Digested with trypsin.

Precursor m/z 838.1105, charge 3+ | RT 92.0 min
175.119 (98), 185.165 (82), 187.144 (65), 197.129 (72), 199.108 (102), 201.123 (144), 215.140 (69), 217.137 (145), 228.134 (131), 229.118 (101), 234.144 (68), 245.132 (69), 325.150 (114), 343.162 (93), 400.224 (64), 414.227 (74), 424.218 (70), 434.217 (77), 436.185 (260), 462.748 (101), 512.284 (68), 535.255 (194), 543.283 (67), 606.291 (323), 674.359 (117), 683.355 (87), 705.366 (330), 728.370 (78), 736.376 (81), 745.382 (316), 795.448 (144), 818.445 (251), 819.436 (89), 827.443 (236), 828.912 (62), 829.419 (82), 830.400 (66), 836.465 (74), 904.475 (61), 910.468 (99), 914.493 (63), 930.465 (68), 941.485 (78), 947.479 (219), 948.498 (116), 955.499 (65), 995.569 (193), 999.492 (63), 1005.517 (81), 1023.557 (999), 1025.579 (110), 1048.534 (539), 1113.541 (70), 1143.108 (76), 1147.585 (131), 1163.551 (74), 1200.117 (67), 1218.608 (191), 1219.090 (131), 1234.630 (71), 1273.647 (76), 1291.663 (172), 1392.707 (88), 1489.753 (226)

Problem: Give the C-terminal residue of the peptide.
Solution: K (lysine).

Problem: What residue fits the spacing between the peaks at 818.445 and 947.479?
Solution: The difference is 129.034, which corresponds to glutamate (E), residue mass 129.043.

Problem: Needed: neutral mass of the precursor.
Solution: By the relation M = (m/z − 1.00728) × 3, M is 2511.310 Da.

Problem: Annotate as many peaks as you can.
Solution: 436.19 y3, 535.26 y4, 606.29 y5, 705.37 y6, 818.45 y7, 947.48 y8, 1048.53 y9, 1234.63 y11, 1291.66 y12, 1392.71 y13, 1489.75 y14, 745.38 y14^2, 1200.12 y23^2, 229.12 b2, 728.37 b7, 827.44 b8, 414.23 b8^2, 462.75 b9^2, 1023.56 b10, 512.28 b10^2, 683.36 b14^2, 904.48 b18^2, 930.47 y8-17, 1273.65 y12-18, 736.38 y14-18^2, 674.36 b14-18^2, 201.12 a2, 995.57 a10, 197.13 int. VP, 199.11 int. PT, 343.16 int. PTGS

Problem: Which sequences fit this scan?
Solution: LDGSAQRVPVPTGSVTELVAVC[Carbamidomethyl]EK
Chance of being right: 99%
Could also be: -

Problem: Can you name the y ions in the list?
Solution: y3, y4, y5, y6, y7, y8, y9, y11, y12, y13, y14 and y23.

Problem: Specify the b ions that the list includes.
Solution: b2, b7, b8, b9, b10, b14 and b18.

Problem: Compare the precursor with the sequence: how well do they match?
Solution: Referenced to the computed m/z of 838.1074, the error is +3.7 ppm.